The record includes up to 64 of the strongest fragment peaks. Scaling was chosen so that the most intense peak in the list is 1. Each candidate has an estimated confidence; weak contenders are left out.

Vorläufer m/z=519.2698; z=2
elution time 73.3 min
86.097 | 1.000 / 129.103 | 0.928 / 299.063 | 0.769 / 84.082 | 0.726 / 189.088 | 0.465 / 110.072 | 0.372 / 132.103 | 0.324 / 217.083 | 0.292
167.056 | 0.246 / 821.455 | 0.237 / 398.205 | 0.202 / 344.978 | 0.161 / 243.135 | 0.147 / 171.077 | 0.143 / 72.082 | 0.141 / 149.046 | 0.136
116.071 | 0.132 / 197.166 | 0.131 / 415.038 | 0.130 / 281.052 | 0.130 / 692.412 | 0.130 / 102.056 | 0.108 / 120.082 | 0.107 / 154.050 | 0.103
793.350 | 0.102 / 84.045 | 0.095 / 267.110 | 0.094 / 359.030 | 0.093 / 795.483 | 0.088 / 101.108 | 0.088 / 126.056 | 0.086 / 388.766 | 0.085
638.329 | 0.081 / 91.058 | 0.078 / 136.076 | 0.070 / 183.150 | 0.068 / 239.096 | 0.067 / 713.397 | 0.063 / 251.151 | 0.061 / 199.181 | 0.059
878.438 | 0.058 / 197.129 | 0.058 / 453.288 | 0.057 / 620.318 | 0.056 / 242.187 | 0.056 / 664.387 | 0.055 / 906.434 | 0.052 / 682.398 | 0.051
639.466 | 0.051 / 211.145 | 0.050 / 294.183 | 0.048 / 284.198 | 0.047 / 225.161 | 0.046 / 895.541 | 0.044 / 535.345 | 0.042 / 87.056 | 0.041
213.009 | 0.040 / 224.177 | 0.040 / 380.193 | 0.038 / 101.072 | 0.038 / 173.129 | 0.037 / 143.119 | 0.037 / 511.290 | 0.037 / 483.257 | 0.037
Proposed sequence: SEESRFGIL
Confidence in the match: 95%
Also possible: none
Modified residues: none
Chemical formula: C45H72N12O16
Intensity explained: 31%
Bonds covered: 4 of 8
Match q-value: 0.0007
Protein match: Transmembrane protein 131-like (TMEM131L, A2VDJ0)
Taxon: Homo sapiens
Order not shown by the fragments: S1-E2, S4-G7
Matched peaks: 86.097 = imm. L/I, 189.088 = a(2), 132.103 = y(1), 217.083 = b(2), 821.455 = y(7), 692.412 = y(6), 102.056 = imm. E, 120.082 = imm. F, 793.350 = b(7), 84.045 = imm. E-H2O, 878.438 = a(8), 906.434 = b(8), 284.198 = y(3)-H2O

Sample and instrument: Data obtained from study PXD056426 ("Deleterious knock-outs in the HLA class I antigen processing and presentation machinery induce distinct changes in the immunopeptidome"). The analysed material came from Homo sapiens. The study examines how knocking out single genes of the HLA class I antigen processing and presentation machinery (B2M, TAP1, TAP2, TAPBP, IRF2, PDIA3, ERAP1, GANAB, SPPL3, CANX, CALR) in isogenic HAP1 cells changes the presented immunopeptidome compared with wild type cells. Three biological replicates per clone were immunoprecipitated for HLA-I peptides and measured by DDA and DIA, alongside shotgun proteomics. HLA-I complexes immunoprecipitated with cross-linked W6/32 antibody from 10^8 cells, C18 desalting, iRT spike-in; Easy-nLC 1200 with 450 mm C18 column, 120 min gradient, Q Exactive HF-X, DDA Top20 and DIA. Sample details: strain: HAP1; material: cultured cells; extract: HLA class I immunopeptides (W6/32 immunoprecipitation). The analysis was done without digesting the sample with a protease. Fragmentation type: HCD.